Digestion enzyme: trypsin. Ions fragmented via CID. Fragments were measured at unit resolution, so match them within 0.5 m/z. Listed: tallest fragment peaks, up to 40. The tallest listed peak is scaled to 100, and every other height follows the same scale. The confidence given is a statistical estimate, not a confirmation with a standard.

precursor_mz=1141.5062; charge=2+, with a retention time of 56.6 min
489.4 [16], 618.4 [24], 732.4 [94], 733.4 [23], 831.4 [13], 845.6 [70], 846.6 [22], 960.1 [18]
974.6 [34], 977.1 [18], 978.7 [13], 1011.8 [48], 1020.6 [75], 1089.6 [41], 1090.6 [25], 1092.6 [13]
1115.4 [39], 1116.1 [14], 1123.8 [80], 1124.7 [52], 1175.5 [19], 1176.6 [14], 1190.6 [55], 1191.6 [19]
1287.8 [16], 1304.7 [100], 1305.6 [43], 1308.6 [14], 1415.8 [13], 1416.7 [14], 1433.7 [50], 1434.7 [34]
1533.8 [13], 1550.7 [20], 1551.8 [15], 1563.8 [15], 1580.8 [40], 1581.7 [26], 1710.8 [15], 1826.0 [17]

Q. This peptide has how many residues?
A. The peptide has 19 residues.

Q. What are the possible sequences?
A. EISQDEFENTDELNENLSR (very high, 99%)

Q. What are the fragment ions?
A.
489.4 y(4)
618.4 y(5)
732.4 y(6)
733.4 y(6) iso1
831.4 b(7)-18
845.6 y(7)
846.6 y(7) iso1
974.6 y(8)
977.1 y(16)(2+)
978.7 b(8)
1020.6 y(17)(2+)
1089.6 y(9)
1090.6 y(9) iso1
1092.6 b(9)
1175.5 b(10)-18
1190.6 y(10)
1191.6 y(10) iso1
1304.7 y(11)
1305.6 y(11) iso1
1308.6 b(11)
1415.8 y(12)-18
1416.7 y(12)-17
1433.7 y(12)
1434.7 y(12) iso1
1550.7 b(13)
1551.8 b(13) iso1
1563.8 y(13)-17
1580.8 y(13)
1581.7 y(13) iso1

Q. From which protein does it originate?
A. TPR repeat (SAMN02745229_00308, A0A1M5QGN3, Butyrivibrio fibrisolvens), residues 221 to 239.

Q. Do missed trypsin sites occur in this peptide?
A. None were missed.